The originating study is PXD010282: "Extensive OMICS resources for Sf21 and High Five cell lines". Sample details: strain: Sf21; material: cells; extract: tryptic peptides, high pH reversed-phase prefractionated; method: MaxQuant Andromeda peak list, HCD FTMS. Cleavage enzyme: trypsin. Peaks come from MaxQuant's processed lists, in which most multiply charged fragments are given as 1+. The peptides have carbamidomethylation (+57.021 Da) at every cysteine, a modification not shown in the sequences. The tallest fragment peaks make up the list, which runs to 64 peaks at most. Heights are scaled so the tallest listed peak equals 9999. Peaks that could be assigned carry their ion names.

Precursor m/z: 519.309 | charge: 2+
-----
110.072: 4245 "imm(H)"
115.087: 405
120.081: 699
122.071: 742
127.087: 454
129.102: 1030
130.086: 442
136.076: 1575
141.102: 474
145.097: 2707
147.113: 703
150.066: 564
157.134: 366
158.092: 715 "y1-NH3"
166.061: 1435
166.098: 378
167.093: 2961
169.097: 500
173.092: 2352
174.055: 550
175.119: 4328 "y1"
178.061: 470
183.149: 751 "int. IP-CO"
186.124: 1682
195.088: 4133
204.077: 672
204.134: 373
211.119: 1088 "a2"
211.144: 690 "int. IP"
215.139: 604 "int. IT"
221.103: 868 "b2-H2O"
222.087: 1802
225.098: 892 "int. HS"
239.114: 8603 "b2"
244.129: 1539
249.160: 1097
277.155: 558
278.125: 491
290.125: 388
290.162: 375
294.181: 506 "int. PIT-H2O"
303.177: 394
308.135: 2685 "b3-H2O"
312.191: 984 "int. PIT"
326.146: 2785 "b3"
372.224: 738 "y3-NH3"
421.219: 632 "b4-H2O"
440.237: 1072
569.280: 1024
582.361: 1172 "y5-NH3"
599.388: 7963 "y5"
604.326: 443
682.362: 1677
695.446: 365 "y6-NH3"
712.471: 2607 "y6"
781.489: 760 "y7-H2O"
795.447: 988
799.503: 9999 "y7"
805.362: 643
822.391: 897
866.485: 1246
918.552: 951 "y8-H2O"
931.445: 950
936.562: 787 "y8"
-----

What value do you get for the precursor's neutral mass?
With 1.00728 as the proton mass, (m/z − 1.00728) × 2 = 1036.603 Da.

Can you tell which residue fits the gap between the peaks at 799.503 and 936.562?
Here the gap is 137.059, a match for histidine (H) with its residue mass of 137.059.

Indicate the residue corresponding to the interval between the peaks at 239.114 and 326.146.
Subtraction gives 87.032, which matches the residue mass of serine (S) (87.032).

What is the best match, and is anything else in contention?
THSIPITLR
Estimated probability: 0.99

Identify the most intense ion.
That peak, m/z 799.503, is y7: the last 7 residues (SIPITLR), charge 1+.

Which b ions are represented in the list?
b2 and b3.

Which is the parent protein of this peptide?
Mediator of RNA polymerase II transcription subunit 1 (LOC118268904, A0A9R0D447, Spodoptera frugiperda), residues 536 to 544 (shared; other genes: 2).